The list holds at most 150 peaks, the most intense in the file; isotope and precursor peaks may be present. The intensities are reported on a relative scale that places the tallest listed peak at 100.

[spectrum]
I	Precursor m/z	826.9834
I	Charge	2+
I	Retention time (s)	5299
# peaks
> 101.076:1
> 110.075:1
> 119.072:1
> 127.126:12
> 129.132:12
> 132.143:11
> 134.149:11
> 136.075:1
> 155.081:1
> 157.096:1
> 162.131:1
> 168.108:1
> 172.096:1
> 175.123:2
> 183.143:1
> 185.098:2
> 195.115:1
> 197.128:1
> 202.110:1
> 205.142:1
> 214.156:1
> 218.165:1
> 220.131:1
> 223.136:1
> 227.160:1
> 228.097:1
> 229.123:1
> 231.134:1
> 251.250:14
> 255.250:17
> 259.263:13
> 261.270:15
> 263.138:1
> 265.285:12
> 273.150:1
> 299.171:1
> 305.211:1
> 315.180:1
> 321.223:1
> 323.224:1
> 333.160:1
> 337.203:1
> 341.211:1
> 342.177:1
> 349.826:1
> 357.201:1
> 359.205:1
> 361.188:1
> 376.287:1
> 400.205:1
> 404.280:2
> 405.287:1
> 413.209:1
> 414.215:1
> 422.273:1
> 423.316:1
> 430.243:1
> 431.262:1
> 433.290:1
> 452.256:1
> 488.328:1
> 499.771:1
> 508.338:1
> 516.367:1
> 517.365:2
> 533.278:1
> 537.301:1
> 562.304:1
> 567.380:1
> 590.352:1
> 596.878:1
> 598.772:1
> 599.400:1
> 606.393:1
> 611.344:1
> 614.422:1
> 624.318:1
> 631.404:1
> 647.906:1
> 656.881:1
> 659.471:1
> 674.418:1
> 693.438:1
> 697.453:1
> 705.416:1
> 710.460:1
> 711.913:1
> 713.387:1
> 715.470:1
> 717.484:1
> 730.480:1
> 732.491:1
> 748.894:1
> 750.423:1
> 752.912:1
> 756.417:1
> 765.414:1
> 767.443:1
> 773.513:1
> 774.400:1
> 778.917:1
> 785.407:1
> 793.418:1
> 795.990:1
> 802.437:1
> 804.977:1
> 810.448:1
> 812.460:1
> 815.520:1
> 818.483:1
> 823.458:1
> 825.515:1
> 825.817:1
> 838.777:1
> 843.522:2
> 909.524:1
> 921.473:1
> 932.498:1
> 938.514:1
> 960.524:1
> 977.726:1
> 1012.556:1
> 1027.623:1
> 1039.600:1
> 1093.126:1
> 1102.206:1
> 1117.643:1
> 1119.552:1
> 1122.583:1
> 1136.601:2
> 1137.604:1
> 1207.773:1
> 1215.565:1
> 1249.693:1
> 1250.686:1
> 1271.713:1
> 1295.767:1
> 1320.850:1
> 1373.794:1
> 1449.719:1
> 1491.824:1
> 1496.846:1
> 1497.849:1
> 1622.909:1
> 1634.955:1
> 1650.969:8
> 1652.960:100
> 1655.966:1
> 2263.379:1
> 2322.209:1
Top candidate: [TMTpro]-VLPTQPSPVAPSR
Certainty: fairly high
Modified residues: a TMTpro tag on the N-terminus
Formula: C68[13C]7H126N18[15N]2O21
Monoisotopic mass: 1651.9582 Da
Error: -3.6 ppm
Matched intensity: 57%
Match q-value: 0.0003
Stretches of unproven order: S7-V9, P11-R13
Matched peaks: 127.126 reporter; 129.132 reporter; 132.143 reporter; 134.149 reporter; 305.211 whole tag; 342.177 y3-NH3; 357.201 y7^2+; 359.205 y3; 376.287 a1; 404.280 b1; 405.287 b1 iso1; 413.209 y4-NH3; 414.215 y4-NH3 iso1; 430.243 y4; 517.365 b2; 614.422 b3; 697.453 b4-H2O; 713.387 y7; 715.470 b4; 793.418 y8-NH3; 810.448 y8; 843.522 b5; 921.473 y9-NH3; 1136.601 y11; 1137.604 y11 iso1; 1249.693 y12; 1250.686 y12 iso1; 1373.794 b11-H2O; 1652.960 precursor

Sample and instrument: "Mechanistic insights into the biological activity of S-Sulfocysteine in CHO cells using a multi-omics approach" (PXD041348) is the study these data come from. The analysed material came from Cricetulus griseus. Experimental condition: run type: fraction series; strain: CHO-K1 GS; material: cells; extract: tryptic peptides, high pH reversed-phase fraction; fraction: fraction 4. The digestion used trypsin. Spectra from timsTOF Pro.